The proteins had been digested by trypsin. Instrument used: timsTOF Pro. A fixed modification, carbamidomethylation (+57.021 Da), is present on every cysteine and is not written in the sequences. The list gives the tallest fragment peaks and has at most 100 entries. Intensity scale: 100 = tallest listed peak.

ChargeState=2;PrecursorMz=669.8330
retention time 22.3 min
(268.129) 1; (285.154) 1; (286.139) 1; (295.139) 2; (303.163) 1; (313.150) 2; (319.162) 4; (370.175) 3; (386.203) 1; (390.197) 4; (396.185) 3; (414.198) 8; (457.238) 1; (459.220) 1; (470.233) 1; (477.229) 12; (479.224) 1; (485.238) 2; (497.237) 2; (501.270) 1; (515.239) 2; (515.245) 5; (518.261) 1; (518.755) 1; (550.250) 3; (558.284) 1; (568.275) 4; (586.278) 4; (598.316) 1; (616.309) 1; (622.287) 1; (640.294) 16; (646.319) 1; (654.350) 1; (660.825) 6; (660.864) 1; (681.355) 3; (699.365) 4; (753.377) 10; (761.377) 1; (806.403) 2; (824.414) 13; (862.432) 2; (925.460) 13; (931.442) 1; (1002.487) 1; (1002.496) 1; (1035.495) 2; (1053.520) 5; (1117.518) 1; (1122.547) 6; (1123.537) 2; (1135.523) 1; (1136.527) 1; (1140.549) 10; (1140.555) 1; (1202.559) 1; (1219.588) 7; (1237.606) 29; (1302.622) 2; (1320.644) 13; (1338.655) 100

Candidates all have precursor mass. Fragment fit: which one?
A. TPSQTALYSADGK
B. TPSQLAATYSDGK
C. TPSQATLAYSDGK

Candidate A. Matched b and y ions: 17 for A, 9 for B and 13 for C.

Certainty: near certain, 99%
Annotated peaks:
mz,ion
319.16,y3
390.20,y4
477.23,y5
640.29,y6
753.38,y7
824.41,y8
925.46,y9
1053.52,y10
1140.56,y11
1237.61,y12
286.14,b3
414.20,b4
515.25,b5
586.28,b6
699.37,b7
862.43,b8
1135.52,b11
459.22,y5-H2O
622.29,y6-H2O
806.40,y8-H2O
518.26,y10-H2O++
518.76,y10-NH3++
1122.55,y11-H2O
1219.59,y12-H2O
268.13,b3-H2O
396.19,b4-H2O
497.24,b5-H2O
568.28,b6-H2O
681.36,b7-H2O
931.44,b9-H2O
1002.49,b10-H2O
1117.52,b11-H2O
386.20,a4
558.28,a6
660.83,parent-H2O++
1338.66,parent
295.14,internal-PSQ-H2O
313.15,internal-PSQ
485.24,internal-PSQTA
598.32,internal-PSQTAL
1136.53,b11 isotope